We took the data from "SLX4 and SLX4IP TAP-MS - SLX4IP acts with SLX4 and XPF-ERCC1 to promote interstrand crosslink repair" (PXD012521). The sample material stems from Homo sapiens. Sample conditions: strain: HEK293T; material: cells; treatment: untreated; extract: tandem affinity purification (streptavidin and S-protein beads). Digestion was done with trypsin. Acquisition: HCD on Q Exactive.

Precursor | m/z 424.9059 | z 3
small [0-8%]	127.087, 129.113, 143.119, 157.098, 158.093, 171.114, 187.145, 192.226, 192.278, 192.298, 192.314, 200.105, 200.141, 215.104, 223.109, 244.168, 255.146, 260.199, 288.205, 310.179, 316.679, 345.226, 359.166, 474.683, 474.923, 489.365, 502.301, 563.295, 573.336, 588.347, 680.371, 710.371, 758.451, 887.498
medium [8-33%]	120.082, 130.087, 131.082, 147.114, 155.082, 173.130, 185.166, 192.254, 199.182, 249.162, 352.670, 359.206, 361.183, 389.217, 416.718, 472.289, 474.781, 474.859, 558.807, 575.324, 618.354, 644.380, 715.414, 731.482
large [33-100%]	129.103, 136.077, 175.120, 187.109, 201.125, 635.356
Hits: {"GVSGEKAAALVDR": "99%"}
Mods: none
Monoisotopic mass: 1271.6834 Da
Error: +9.8 ppm
Matched intensity: 27%
Backbone bonds with an ion: 7 of 12
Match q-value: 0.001
Protein match: Structure-specific endonuclease subunit MUS81 (MUS81, Q96NY9)
Position in protein: 484-496
Measured neutral mass: 1271.696 Da
Peak assignments: 129.10 a2; 129.11 Imm-R; 157.10 b2; 158.09 y1-NH3; 175.12 y1; 389.22 y3; 502.30 y4; 558.81 y11 2+; 573.34 y5; 644.38 y6; 715.41 y7